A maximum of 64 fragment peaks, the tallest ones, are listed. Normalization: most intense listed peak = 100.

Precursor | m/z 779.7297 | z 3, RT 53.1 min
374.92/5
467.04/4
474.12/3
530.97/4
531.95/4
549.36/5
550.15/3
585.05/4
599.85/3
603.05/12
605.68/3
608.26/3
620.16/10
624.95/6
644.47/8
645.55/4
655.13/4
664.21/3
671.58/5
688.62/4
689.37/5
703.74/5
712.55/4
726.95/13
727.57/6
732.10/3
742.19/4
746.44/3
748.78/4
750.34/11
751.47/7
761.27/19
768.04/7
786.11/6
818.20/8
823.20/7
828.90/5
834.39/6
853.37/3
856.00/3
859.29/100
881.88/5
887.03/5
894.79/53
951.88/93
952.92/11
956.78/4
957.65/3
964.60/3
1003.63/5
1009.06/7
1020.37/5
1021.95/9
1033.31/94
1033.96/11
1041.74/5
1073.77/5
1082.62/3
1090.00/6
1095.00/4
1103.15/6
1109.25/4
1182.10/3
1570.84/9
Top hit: ASIYNAFPYEGVKELTEFMK, probability 99%
PTMs: none
Intensity explained: 60%
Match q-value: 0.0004
Source protein: Phosphoserine aminotransferase (serC, A0A2T5IN74)
Observed mass: 2336.167 Da
Fragment assignments:
603.05,b6-NH3
620.16,b6
655.13,y5
726.95,y18^3
859.29,y14^2
894.79,y15^2
951.88,y16^2
956.78,b17^2
1021.95,b18-NH3^2 or b18-H2O^2
1033.31,y17^2
1090.00,y18^2
1570.84,y13

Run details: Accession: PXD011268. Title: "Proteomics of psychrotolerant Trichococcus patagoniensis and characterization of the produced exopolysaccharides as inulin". Material from Trichococcus patagoniensis was analysed. Experimental condition: strain: DSM 18806T; material: cells; treatment: growth at 0 °C; extract: French press lysate, in-gel tryptic digest; fraction: gel slice c. The peptides result from digestion with trypsin. Mass spectrometer LTQ Orbitrap, fragmentation CID. Expect fragment mass errors of up to 0.5 m/z.